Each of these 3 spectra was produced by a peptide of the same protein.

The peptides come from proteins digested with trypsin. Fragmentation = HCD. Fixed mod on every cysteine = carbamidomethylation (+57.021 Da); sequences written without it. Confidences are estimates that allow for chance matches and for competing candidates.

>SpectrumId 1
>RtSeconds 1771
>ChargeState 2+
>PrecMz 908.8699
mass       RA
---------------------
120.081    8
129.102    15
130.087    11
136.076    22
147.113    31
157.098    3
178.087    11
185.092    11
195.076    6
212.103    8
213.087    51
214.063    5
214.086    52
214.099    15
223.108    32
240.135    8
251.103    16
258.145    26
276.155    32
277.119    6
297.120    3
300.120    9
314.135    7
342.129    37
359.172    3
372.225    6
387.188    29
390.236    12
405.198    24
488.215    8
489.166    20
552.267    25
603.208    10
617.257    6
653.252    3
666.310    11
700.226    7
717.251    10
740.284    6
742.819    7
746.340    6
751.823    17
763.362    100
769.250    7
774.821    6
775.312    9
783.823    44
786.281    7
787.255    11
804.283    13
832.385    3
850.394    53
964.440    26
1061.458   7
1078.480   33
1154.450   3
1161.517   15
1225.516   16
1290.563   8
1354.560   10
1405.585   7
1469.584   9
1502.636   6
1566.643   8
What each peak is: 147.113 -> y1 +K | 276.155 -> y2 +E | 405.198 -> y3 +E | 552.267 -> y4 +F | 666.310 -> y5 +N | 763.362 -> y6 +P | 850.394 -> y7 +S | 964.440 -> y8 +N | 1078.480 -> y9 +N | 1225.516 -> y10 +M[+15.9949] | 1354.560 -> y11 +E | 1469.584 -> y12 +D | 1566.643 -> y13 +P | 783.823 -> y13 2+ | 251.103 -> b2 +YS | 129.102 -> y1-H2O | 130.087 -> y1-NH3 | 258.145 -> y2-H2O | 387.188 -> y3-H2O | 746.340 -> y6-NH3 | 832.385 -> y7-H2O | 1061.458 -> y9-NH3 | 1161.517 -> y10-CH4SO | 1290.563 -> y11-CH4SO | 1405.585 -> y12-CH4SO | 1502.636 -> y13-CH4SO | 751.823 -> y13-CH4SO 2+ | 774.821 -> y13-H2O 2+ | 775.312 -> y13-NH3 2+ | 223.108 -> a2 | 157.098 -> int SP-CO | 185.092 -> int SP | 212.103 -> int PN | 213.087 -> int PD | 277.119 -> int FE | 300.120 -> int SPD | 342.129 -> int PDE | 359.172 -> int PNF | 488.215 -> int PNFE | 489.166 -> int PDEM[+15.9949] | 603.208 -> int PDEM[+15.9949]N | 617.257 -> int PNFEE | 717.251 -> int PDEM[+15.9949]NN | 120.081 -> immonium F | 136.076 -> immonium Y
Top candidate: YSPDEM[+15.9949]NNSPNFEEK
Match probability: 99%

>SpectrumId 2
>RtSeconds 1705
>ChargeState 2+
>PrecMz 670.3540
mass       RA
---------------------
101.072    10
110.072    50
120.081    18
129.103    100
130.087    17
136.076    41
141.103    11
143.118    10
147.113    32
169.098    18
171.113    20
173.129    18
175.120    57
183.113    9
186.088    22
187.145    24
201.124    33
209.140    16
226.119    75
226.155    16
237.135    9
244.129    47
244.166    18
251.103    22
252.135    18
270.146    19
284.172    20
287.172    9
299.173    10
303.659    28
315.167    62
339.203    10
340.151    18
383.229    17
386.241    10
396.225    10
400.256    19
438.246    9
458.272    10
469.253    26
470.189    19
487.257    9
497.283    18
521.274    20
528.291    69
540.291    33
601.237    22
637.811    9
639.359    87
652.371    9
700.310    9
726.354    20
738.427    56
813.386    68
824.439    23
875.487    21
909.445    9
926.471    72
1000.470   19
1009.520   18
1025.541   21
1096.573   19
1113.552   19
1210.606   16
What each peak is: 147.113 -> y1 +K | 284.172 -> y2 +H | 726.354 -> y6 | 813.386 -> y7 +S | 926.471 -> y8 +L | 1025.541 -> y9 +V | 1096.573 -> y10 +A | 244.129 -> b3 +GSV | 315.167 -> b4 +A | 129.103 -> y1-H2O | 130.087 -> y1-NH3 | 909.445 -> y8-NH3 | 226.119 -> b3-H2O | 396.225 -> b5-H2O | 287.172 -> a4 | 101.072 -> immonium Q | 110.072 -> immonium H
Top candidate: GSVAVLSAEQNHK
Match probability: 99%

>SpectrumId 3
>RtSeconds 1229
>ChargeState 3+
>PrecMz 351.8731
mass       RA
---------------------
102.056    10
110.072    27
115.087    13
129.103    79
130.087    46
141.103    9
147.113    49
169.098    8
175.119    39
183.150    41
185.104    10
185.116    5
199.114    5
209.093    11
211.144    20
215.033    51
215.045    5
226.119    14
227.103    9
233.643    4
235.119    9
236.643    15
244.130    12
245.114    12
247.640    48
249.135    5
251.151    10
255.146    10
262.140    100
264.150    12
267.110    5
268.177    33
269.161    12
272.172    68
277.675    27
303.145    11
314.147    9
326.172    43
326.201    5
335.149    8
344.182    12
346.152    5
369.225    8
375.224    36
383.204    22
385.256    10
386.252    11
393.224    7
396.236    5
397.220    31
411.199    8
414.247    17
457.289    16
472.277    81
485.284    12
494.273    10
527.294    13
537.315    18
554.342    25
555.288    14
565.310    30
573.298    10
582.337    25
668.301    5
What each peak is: 147.113 -> y1 +K | 262.140 -> y2 +D | 375.224 -> y3 +L | 472.277 -> y4 +P | 236.643 -> y4 2+ | 414.247 -> b3 +KRE | 582.337 -> b5 +PA | 129.103 -> y1-H2O | 130.087 -> y1-NH3 | 244.130 -> y2-H2O | 245.114 -> y2-NH3 | 268.177 -> b2-NH3 | 396.236 -> b3-H2O | 397.220 -> b3-NH3 | 199.114 -> b3-NH3 2+ | 494.273 -> b4-NH3 | 247.640 -> b4-NH3 2+ | 565.310 -> b5-NH3 | 386.252 -> a3 | 554.342 -> a5 | 141.103 -> int PA-CO | 169.098 -> int PA | 183.150 -> int PL-CO | 209.093 -> int EP-H2O | 211.144 -> int PL | 227.103 -> int EP | 326.172 -> int PLD | 383.204 -> int REP | 102.056 -> immonium E
Top candidate: KREPAPLDK
Match probability: 99%

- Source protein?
  Genetic suppressor element 1 (GSE1, Q14687, Homo sapiens).

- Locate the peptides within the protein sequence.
  KREPAPLDK (640-648), YSPDEMNNSPNFEEK (849-863), GSVAVLSAEQNHK (1044-1056).

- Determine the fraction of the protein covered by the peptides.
  Coverage 3% (37/1217 residues).